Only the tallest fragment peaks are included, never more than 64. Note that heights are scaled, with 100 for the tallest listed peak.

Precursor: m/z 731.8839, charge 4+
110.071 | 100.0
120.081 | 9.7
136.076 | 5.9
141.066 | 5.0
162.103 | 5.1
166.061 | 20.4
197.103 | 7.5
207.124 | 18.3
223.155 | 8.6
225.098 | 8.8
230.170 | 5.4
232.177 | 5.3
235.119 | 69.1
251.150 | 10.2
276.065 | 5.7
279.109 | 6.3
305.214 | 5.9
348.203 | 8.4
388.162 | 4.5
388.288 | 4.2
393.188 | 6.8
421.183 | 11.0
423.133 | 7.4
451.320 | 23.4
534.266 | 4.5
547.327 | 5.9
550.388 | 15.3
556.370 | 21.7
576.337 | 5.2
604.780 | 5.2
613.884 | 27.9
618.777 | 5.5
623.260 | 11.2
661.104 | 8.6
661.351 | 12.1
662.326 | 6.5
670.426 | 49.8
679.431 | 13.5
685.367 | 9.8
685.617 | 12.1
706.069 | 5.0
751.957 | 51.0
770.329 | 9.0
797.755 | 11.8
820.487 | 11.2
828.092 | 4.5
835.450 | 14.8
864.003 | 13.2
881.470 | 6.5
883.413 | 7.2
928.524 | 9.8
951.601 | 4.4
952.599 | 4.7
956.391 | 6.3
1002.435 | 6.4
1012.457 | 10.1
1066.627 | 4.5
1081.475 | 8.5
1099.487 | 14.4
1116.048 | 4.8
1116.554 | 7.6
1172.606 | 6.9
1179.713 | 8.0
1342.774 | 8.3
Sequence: ADPHLC[+57.0215]DFLESHYLDK[+304.2071]EVK[+304.2071]
Est. probability: 99%
PTMs: carbamidomethylation on C6, a TMTpro tag on K16 and a TMTpro tag on K19
Elemental formula: C119[13C]14H204N28[15N]4O39S
Theoretical neutral mass: 2923.5035 Da
Error: +1.0 ppm
Explained intensity: 78%
Neutral mass: 2923.506 Da
Ions assigned: [(110.07, "immonium H"), (120.08, "immonium F"), (136.08, "immonium Y"), (197.10, "int(SH-CO)"), (207.12, "int(PH-CO)"), (223.16, "int(HL-CO)"), (225.10, "int(SH)"), (235.12, "int(PH)"), (251.15, "int(HL)"), (276.07, "int(C[+57.0215]D)"), (305.21, "intact tag"), (348.20, "int(PHL)"), (388.16, "int(SHY)"), (393.19, "a4"), (421.18, "b4"), (423.13, "int(C[+57.0215]DF)"), (451.32, "y1"), (534.27, "b5"), (547.33, "y8³⁺"), (550.39, "y2"), (556.37, "y4²⁺"), (576.34, "y9³⁺"), (613.88, "y5²⁺"), (623.26, "int(PHLC[+57.0215]D)"), (661.10, "y16⁴⁺"), (661.35, "y16⁴⁺ M+1"), (670.43, "y6²⁺"), (679.43, "y3"), (685.37, "y17⁴⁺"), (685.62, "y17⁴⁺ M+1"), (706.07, "y12³⁺"), (751.96, "y7²⁺"), (770.33, "int(PHLC[+57.0215]DF)"), (797.76, "y14³⁺"), (820.49, "y8²⁺"), (835.45, "y15³⁺"), (864.00, "y9²⁺"), (928.52, "y10²⁺"), (956.39, "b8")]

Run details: The study's record names Acyrthosiphon pisum and Mus musculus. Sample conditions: material: tissue membrane protein fraction (pooled TMT mix of six tissues); tmt channels: kidney, heart, brain, liver, brown adipose tissue, white adipose tissue (2 replicates each), tissue mixture; extract: SDC-ACE enriched de-palmitoylated peptides; method: TMTpro labelling, high pH RP fractionation, Orbitrap Exploris 480, HCD; fraction: high pH fraction 04. Digest: trypsin. Fragmentation = HCD.